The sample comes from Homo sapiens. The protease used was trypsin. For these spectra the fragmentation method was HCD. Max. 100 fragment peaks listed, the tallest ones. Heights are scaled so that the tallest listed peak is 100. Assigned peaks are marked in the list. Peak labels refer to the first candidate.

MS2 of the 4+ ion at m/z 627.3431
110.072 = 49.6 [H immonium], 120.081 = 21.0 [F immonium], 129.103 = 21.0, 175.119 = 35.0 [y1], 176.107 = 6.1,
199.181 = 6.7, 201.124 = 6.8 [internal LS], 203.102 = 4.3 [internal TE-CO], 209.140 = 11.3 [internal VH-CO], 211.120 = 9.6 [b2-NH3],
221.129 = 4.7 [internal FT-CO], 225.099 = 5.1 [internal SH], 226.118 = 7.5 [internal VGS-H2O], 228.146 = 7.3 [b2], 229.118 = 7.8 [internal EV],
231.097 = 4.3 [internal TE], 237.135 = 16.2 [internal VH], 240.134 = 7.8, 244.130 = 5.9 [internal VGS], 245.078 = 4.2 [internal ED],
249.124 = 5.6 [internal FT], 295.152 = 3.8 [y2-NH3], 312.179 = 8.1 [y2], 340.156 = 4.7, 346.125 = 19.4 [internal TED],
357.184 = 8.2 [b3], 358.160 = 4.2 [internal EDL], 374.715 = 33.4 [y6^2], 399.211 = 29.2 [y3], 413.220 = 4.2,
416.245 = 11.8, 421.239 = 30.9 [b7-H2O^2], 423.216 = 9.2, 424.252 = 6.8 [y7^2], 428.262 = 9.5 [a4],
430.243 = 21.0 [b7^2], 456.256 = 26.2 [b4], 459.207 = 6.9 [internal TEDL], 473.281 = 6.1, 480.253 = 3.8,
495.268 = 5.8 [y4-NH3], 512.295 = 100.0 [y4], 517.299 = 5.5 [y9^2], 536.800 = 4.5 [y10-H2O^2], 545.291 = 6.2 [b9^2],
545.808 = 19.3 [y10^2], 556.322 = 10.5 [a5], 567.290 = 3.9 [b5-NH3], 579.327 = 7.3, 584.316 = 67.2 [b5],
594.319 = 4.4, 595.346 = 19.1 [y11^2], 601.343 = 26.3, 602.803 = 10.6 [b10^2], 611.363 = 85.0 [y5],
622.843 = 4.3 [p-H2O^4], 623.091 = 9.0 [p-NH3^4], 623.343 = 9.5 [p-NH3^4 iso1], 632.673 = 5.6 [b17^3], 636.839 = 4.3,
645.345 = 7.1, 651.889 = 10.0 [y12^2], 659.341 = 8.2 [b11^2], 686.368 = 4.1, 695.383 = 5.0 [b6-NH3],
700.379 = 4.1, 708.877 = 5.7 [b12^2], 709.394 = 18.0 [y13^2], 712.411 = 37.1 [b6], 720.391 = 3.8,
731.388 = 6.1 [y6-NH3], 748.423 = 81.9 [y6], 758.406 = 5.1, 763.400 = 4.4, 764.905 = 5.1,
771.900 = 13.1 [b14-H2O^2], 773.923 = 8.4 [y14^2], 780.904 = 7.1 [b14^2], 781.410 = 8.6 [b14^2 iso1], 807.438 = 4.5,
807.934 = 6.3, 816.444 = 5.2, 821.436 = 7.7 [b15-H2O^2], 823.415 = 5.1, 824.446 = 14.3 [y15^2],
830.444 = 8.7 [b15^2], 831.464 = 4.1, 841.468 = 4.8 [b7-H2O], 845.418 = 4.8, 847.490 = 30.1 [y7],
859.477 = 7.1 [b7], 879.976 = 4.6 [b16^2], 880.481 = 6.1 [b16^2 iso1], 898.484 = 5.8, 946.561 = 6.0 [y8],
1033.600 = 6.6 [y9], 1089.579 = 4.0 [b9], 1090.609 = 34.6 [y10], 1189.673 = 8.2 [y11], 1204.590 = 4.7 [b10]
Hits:
* AREVQKFTEDLVGSVVHVLSHR (99%)
Modified residues: none | Monoisotopic mass: 2505.3452 Da | Explained intensity: 85% | Bonds covered: 20 of 21 | Organism: Homo sapiens | Neutral mass: 2505.343 Da | Order not shown by the fragments: A1-R2